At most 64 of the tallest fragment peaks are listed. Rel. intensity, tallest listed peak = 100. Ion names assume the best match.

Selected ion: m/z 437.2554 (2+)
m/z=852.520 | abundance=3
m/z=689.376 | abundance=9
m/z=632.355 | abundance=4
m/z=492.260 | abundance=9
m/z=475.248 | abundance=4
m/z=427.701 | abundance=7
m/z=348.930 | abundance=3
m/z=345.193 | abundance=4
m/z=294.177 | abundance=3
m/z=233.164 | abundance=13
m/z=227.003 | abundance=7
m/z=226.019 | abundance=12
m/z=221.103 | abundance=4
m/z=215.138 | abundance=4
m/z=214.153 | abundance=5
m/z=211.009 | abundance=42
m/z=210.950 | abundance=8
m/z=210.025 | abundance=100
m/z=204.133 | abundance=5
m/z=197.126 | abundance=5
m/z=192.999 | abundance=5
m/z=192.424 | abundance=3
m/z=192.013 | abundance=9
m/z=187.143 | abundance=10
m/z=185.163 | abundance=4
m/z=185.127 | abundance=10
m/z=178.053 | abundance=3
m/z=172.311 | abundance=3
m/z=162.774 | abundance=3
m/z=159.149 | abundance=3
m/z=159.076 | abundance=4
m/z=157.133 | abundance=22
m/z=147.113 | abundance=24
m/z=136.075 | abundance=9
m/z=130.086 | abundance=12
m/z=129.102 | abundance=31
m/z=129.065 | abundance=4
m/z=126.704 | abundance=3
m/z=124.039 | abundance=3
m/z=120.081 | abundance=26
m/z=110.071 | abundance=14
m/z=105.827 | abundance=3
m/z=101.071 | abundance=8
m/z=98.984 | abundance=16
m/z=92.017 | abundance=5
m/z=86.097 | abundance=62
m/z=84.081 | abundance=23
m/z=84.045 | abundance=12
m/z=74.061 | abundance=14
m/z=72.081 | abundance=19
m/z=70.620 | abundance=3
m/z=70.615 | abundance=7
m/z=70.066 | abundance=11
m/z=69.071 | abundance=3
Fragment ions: none
Assignment: no reliable match
Observed mass: 872.496 Da

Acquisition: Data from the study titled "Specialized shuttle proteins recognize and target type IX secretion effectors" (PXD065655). The sample analysed here came from Flavobacterium johnsoniae. The sample: strain: CJ1827 (streptomycin-resistant derivative of ATCC 17061); material: cell lysate; medium: Casitone Yeast Extract (CYE); extract: anti-GFP co-immunoprecipitation after DSSO cross-linking. Digestion protease: trypsin. Spectrometer: Q Exactive Plus. Peaks come from MaxQuant's processed lists, in which most multiply charged fragments are given as 1+.